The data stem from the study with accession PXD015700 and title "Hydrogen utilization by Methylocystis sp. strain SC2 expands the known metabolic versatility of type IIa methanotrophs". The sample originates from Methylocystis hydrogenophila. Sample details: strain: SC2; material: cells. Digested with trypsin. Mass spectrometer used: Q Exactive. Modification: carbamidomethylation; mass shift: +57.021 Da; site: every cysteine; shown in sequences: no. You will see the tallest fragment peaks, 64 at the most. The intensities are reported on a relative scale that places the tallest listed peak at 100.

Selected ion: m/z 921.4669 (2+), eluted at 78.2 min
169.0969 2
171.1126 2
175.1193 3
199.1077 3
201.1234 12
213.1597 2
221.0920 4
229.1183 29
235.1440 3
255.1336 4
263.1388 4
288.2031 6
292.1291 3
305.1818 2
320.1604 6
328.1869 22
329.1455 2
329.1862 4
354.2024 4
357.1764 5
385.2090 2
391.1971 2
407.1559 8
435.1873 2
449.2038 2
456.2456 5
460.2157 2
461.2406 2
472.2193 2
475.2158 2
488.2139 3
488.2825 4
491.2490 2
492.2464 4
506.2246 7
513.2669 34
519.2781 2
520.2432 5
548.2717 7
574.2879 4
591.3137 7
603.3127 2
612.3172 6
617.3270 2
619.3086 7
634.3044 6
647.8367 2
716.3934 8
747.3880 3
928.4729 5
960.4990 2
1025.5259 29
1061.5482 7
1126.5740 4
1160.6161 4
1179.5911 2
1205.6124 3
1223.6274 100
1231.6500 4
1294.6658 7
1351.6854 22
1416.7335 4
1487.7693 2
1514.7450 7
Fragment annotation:
y(1) +R: 175.1193
y(2) +I: 288.2031
y(4) +AE: 488.2825
y(5) +E: 617.3270
y(6) +V: 716.3934
y(8) +PD: 928.4729
y(9) +P: 1025.5259
y(9)^2+: 513.2669
y(10) +T: 1126.5740
y(11) +P: 1223.6274
y(11)^2+: 612.3172
y(12) +A: 1294.6658
y(12)^2+: 647.8367
y(13) +G: 1351.6854
y(14) +Y: 1514.7450
b(2) +DI: 229.1183
b(3) +V: 328.1869
b(4) +Y: 491.2490
b(5) +G: 548.2717
b(6) +A: 619.3086
y(11)-H2O: 1205.6124
y(11)-H2O^2+: 603.3127
a(2): 201.1234
a(6): 591.3137
int(AP): 169.0969
int(PT-CO): 171.1126
int(PT): 199.1077
int(IV): 213.1597
int(YG): 221.0920
int(VY-CO): 235.1440
int(VY): 263.1388
int(YGA): 292.1291
int(VYG): 320.1604
int(VYGA): 391.1971
Top hit: DIVYGAPTPPDVEAEIR
Confidence: very strong, 99%
Matched intensity: 77% | Cleavages seen: 13 of 16 | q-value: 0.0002 | Source protein: Phosphoenolpyruvate synthase (ppsA, A0ABX6EJI6) | Position in protein: 107-123 | Stretches of unproven order: D1-I2, P10-D11, A14-E15